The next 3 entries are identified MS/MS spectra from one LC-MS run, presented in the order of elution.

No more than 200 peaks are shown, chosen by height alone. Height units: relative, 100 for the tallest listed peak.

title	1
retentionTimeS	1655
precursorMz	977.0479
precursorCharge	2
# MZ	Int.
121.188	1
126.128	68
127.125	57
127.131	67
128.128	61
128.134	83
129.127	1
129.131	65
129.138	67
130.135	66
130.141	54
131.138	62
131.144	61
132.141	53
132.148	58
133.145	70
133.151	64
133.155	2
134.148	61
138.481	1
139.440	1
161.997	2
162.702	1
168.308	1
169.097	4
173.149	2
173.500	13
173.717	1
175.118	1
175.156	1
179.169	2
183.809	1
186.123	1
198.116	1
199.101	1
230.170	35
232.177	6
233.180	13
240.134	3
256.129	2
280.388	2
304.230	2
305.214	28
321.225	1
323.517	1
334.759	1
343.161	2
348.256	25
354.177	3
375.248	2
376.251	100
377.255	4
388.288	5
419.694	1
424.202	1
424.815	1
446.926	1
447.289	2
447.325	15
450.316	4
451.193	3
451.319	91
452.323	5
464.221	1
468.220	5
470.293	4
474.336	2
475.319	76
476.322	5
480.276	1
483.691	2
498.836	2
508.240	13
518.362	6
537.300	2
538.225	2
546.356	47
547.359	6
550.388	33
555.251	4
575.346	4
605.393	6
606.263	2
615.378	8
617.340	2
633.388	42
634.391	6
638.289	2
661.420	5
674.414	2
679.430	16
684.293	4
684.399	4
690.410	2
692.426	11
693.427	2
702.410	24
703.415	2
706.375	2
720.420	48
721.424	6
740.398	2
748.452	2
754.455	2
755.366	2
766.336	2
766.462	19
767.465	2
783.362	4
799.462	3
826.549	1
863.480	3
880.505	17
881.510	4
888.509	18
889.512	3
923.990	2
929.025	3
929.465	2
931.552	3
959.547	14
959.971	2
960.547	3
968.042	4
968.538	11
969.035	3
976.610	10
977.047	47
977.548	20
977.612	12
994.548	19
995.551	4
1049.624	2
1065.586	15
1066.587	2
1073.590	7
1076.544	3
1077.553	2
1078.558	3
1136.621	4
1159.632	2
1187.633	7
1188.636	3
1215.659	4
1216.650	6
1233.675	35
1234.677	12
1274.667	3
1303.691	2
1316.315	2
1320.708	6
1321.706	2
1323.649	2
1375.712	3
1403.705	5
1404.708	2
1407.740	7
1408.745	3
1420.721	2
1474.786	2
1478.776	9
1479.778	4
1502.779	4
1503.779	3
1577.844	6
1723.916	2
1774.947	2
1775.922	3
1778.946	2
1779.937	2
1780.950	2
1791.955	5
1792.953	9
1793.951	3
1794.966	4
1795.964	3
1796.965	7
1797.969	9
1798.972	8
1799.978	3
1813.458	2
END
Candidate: (tmtpro)-AVASSPAANNSEVK(tmtpro)
Assignment confidence: high, 99%
Taxon: Rattus norvegicus
Peak assignments:
* 126.128 = reporter ion
* 127.125 = reporter ion
* 127.131 = reporter ion
* 128.128 = reporter ion
* 128.134 = reporter ion
* 129.127 = reporter ion
* 129.131 = reporter ion
* 129.138 = reporter ion
* 130.135 = reporter ion
* 130.141 = reporter ion
* 131.138 = reporter ion
* 131.144 = reporter ion
* 132.141 = reporter ion
* 132.148 = reporter ion
* 133.145 = reporter ion
* 133.151 = reporter ion
* 133.155 = reporter ion
* 134.148 = reporter ion
* 169.097 = PA internal
* 240.134 = PAA internal
* 256.129 = SPA internal
* 305.214 = tag ion
* 343.161 = ASSP internal
* 348.256 = a1
* 354.177 = PAAN internal
* 376.251 = b1
* 377.255 = b1 iso1
* 447.325 = a2
* 451.319 = y1
* 452.323 = y1 iso1
* 468.220 = PAANN internal
* 475.319 = b2
* 476.322 = b2 iso1
* 518.362 = a3
* 546.356 = b3
* 547.359 = b3 iso1
* 550.388 = y2
* 555.251 = PAANNS internal
* 605.393 = a4
* 615.378 = b4-H2O
* 617.340 = y9++
* 633.388 = b4
* 634.391 = b4 iso1
* 661.420 = y3-H2O
* 679.430 = y3
* 692.426 = a5
* 693.427 = a5 iso1
* 702.410 = b5-H2O
* 703.415 = b5-H2O iso1
* 720.420 = b5
* 721.424 = b5 iso1
* 748.452 = y4-H2O
* 766.462 = y4
* 767.465 = y4 iso1
* 799.462 = b6-H2O
* 863.480 = y5-NH3
* 880.505 = y5
* 881.510 = y5 iso1
* 888.509 = b7
* 889.512 = b7 iso1
* 931.552 = a8
* 959.547 = b8
* 960.547 = b8 iso1
* 968.042 = prec-H2O++
* 968.538 = prec-NH3++
* 969.035 = prec-NH3++ iso1
* 977.047 = prec++
* 977.548 = prec++ iso1
* 994.548 = y6
* 995.551 = y6 iso1
* 1065.586 = y7
* 1066.587 = y7 iso1
* 1073.590 = b9
* 1136.621 = y8
* 1159.632 = a10
* 1187.633 = b10
* 1188.636 = b10 iso1
* 1215.659 = y9-H2O
* 1216.650 = y9-NH3
* 1233.675 = y9
* 1234.677 = y9 iso1
* 1274.667 = b11
* 1303.691 = y10-NH3
* 1320.708 = y10
* 1321.706 = y10 iso1
* 1375.712 = a12
* 1403.705 = b12
* 1404.708 = b12 iso1
* 1407.740 = y11
* 1408.745 = y11 iso1
* 1474.786 = a13
* 1478.776 = y12
* 1479.778 = y12 iso1
* 1502.779 = b13
* 1503.779 = b13 iso1
* 1577.844 = y13

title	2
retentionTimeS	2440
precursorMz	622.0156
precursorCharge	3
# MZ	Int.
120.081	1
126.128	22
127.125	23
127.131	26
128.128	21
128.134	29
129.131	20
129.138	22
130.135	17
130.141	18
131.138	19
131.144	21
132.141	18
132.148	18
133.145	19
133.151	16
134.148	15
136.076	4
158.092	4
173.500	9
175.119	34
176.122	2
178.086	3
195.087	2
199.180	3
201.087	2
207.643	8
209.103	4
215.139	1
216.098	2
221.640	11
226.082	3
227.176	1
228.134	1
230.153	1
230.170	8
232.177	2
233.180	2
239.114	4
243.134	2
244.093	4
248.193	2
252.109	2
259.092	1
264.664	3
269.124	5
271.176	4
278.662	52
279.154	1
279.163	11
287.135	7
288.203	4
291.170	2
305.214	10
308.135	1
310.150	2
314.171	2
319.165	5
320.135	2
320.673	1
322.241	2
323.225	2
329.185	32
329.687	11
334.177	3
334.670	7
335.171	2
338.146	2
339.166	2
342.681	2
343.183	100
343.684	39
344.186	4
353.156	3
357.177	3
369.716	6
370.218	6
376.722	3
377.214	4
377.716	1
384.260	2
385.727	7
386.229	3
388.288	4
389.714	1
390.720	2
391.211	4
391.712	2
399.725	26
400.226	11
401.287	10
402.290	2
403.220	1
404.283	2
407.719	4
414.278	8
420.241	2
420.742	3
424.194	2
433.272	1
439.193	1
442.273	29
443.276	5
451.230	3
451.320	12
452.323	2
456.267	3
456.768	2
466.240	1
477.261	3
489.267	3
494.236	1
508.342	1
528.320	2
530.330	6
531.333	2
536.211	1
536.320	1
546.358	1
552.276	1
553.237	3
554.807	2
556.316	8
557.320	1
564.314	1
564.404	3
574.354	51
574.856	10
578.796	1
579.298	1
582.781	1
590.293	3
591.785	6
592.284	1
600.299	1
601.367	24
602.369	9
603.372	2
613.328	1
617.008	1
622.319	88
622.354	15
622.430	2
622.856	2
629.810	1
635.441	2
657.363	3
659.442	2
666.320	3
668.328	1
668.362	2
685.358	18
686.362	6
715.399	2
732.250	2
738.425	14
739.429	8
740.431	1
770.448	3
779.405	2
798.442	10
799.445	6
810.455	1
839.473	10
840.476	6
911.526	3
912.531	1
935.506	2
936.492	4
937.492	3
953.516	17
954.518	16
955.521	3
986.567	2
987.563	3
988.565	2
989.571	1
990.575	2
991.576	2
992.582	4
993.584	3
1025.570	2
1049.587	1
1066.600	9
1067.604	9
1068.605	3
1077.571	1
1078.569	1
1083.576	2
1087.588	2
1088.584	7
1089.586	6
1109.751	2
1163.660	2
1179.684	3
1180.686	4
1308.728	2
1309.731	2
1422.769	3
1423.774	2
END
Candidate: (tmtpro)-HNELINTHAELLR
Assignment confidence: high, 99%
Peak assignments:
* 126.128 = reporter ion
* 127.125 = reporter ion
* 127.131 = reporter ion
* 128.128 = reporter ion
* 128.134 = reporter ion
* 129.131 = reporter ion
* 129.138 = reporter ion
* 130.135 = reporter ion
* 130.141 = reporter ion
* 131.138 = reporter ion
* 131.144 = reporter ion
* 132.141 = reporter ion
* 132.148 = reporter ion
* 133.145 = reporter ion
* 133.151 = reporter ion
* 134.148 = reporter ion
* 158.092 = y1-NH3
* 175.119 = y1
* 176.122 = y1 iso1
* 199.180 = LI-CO internal
* 201.087 = AE internal
* 209.103 = HA internal
* 215.139 = EL-CO internal
* 216.098 = NT internal
* 221.640 = b1++
* 226.082 = NE-H2O internal
* 227.176 = LI internal
* 228.134 = IN internal
* 239.114 = TH internal
* 243.134 = EL internal
* 244.093 = NE internal
* 271.176 = y2-NH3
* 278.662 = b2++
* 279.163 = b2++ iso1
* 288.203 = y2
* 305.214 = tag ion
* 310.150 = THA internal
* 314.171 = AEL internal
* 320.135 = HAE-H2O internal
* 334.177 = b3-H2O++
* 334.670 = b3-NH3++
* 335.171 = b3-NH3++ iso1
* 338.146 = HAE internal
* 339.166 = NEL-H2O internal
* 343.183 = b3++
* 343.684 = b3++ iso1
* 344.186 = b3++ iso2
* 353.156 = NTH internal
* 357.177 = NEL internal
* 369.716 = y6++
* 370.218 = y6++ iso1
* 384.260 = y3-NH3
* 390.720 = b4-H2O++
* 391.211 = b4-NH3++
* 391.712 = b4-NH3++ iso1
* 399.725 = b4++
* 400.226 = b4++ iso1
* 401.287 = y3
* 402.290 = y3 iso1
* 414.278 = a1
* 420.241 = y7++
* 424.194 = NTHA internal
* 439.193 = THAE internal
* 442.273 = b1
* 443.276 = b1 iso1
* 451.230 = HAEL internal
* 456.267 = b5++
* 456.768 = b5++ iso1
* 466.240 = INTH internal
* 477.261 = y8++
* 528.320 = a2
* 530.330 = y4
* 531.333 = y4 iso1
* 554.807 = b7-H2O++
* 556.316 = b2
* 557.320 = b2 iso1
* 601.367 = y5
* 602.369 = y5 iso1
* 603.372 = y5 iso2
* 657.363 = a3
* 668.328 = b3-NH3
* 685.358 = b3
* 686.362 = b3 iso1
* 738.425 = y6
* 739.429 = y6 iso1
* 740.431 = y6 iso2
* 770.448 = a4
* 798.442 = b4
* 799.445 = b4 iso1
* 839.473 = y7
* 840.476 = y7 iso1
* 911.526 = b5
* 912.531 = b5 iso1
* 935.506 = y8-H2O
* 936.492 = y8-NH3
* 937.492 = y8-NH3 iso1
* 953.516 = y8
* 954.518 = y8 iso1
* 955.521 = y8 iso2
* 1025.570 = b6
* 1066.600 = y9
* 1067.604 = y9 iso1
* 1068.605 = y9 iso2
* 1179.684 = y10
* 1180.686 = y10 iso1
* 1308.728 = y11
* 1309.731 = y11 iso1
* 1422.769 = y12
* 1423.774 = y12 iso1

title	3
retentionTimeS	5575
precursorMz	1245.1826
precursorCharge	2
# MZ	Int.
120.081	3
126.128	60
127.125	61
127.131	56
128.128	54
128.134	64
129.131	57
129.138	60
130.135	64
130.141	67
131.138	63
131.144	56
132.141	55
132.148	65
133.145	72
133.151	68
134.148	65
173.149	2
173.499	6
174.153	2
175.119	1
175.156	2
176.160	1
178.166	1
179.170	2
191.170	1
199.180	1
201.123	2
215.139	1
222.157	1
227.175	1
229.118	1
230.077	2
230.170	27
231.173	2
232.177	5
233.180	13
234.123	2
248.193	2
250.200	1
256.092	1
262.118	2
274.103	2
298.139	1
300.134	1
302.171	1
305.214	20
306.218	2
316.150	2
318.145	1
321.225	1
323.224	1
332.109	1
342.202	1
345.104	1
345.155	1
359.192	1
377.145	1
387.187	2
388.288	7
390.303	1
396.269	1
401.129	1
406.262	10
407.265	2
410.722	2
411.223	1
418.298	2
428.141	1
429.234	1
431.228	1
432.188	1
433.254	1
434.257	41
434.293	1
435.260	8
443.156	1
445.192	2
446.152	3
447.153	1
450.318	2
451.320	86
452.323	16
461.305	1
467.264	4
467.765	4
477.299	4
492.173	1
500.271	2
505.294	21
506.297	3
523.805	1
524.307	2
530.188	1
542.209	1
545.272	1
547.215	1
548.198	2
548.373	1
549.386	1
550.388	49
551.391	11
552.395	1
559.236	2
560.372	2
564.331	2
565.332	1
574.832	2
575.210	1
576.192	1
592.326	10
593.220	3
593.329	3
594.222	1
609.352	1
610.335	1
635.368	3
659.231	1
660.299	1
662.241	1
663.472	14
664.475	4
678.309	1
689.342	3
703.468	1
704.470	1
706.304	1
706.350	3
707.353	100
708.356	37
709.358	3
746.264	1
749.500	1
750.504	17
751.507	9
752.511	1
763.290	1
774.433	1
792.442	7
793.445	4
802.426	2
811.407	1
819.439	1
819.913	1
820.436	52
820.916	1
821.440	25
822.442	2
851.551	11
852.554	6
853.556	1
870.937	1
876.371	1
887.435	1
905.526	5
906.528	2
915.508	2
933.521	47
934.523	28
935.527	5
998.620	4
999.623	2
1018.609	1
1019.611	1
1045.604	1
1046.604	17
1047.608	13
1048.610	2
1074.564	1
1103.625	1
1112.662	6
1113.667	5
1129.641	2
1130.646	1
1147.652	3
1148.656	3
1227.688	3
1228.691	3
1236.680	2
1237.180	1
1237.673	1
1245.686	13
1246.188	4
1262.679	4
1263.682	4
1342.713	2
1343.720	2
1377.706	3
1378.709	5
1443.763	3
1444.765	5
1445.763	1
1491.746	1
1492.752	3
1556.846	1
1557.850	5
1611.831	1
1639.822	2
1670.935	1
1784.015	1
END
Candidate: (tmtpro)-EASDIILTDDNFTSIVK(tmtpro)
Assignment confidence: high, 99%
Peak assignments:
* 120.081 = imm(F)
* 126.128 = reporter ion
* 127.125 = reporter ion
* 127.131 = reporter ion
* 128.128 = reporter ion
* 128.134 = reporter ion
* 129.131 = reporter ion
* 129.138 = reporter ion
* 130.135 = reporter ion
* 130.141 = reporter ion
* 131.138 = reporter ion
* 131.144 = reporter ion
* 132.141 = reporter ion
* 132.148 = reporter ion
* 133.145 = reporter ion
* 133.151 = reporter ion
* 134.148 = reporter ion
* 199.180 = II-CO internal
* 201.123 = SI internal
* 215.139 = LT internal
* 227.175 = II internal
* 229.118 = DI internal
* 230.077 = DN internal
* 234.123 = NF-CO internal
* 256.092 = ASD-H2O internal
* 262.118 = NF internal
* 274.103 = ASD internal
* 298.139 = SDI-H2O internal
* 302.171 = TSI internal
* 305.214 = tag ion
* 306.218 = tag ion iso1
* 316.150 = SDI internal
* 332.109 = TDD internal
* 342.202 = DII internal
* 345.104 = DDN internal
* 377.145 = DNF internal
* 387.187 = ASDI internal
* 406.262 = a1
* 407.265 = a1 iso1
* 429.234 = SDII internal
* 434.257 = b1
* 434.293 = y1-NH3
* 435.260 = b1 iso1
* 445.192 = LTDD internal
* 446.152 = TDDN internal
* 447.153 = TDDN internal iso1
* 451.320 = y1
* 452.323 = y1 iso1
* 477.299 = a2
* 492.173 = DDNF internal
* 505.294 = b2
* 506.297 = b2 iso1
* 550.388 = y2
* 551.391 = y2 iso1
* 552.395 = y2 iso2
* 564.331 = a3
* 565.332 = a3 iso1
* 592.326 = b3
* 593.329 = b3 iso1
* 663.472 = y3
* 664.475 = y3 iso1
* 689.342 = b4-H2O
* 707.353 = b4
* 708.356 = b4 iso1
* 709.358 = b4 iso2
* 750.504 = y4
* 751.507 = y4 iso1
* 752.511 = y4 iso2
* 792.442 = a5
* 793.445 = a5 iso1
* 802.426 = b5-H2O
* 820.436 = b5
* 821.440 = b5 iso1
* 822.442 = b5 iso2
* 851.551 = y5
* 852.554 = y5 iso1
* 853.556 = y5 iso2
* 905.526 = a6
* 906.528 = a6 iso1
* 915.508 = b6-H2O
* 933.521 = b6
* 934.523 = b6 iso1
* 935.527 = b6 iso2
* 998.620 = y6
* 999.623 = y6 iso1
* 1018.609 = a7
* 1019.611 = a7 iso1
* 1046.604 = b7
* 1047.608 = b7 iso1
* 1048.610 = b7 iso2
* 1112.662 = y7
* 1113.667 = y7 iso1
* 1129.641 = b8-H2O
* 1130.646 = b8-H2O iso1
* 1147.652 = b8
* 1148.656 = b8 iso1
* 1227.688 = y8
* 1228.691 = y8 iso1
* 1236.680 = prec-NH3++
* 1237.180 = prec-NH3++ iso1
* 1237.673 = prec-NH3++ iso2
* 1262.679 = b9
* 1263.682 = b9 iso1
* 1342.713 = y9
* 1343.720 = y9 iso1
* 1377.706 = b10
* 1443.763 = y10
* 1444.765 = y10 iso1
* 1445.763 = y10 iso2
* 1491.746 = b11
* 1556.846 = y11

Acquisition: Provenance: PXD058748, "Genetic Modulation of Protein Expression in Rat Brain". Sample from Rattus norvegicus. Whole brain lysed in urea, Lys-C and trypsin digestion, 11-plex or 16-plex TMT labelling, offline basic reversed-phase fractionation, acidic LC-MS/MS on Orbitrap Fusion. Recorded for this sample: material: whole brain. Peptides were produced with trypsin as the protease. Setup: Orbitrap Fusion, HCD.